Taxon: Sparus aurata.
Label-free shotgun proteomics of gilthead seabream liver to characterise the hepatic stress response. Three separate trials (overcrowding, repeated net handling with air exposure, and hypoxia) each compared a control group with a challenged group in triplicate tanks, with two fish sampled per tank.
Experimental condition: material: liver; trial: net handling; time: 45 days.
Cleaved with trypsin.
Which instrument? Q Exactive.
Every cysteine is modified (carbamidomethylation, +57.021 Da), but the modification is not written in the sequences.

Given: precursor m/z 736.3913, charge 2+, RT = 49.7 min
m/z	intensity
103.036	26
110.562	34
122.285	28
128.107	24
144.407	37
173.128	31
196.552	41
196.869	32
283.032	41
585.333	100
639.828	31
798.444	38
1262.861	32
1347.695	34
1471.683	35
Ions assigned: a2 173.128, y5 585.333, y7 798.444
Putative peptide: VTEGTSVNVPNINK
Est. probability: 0.60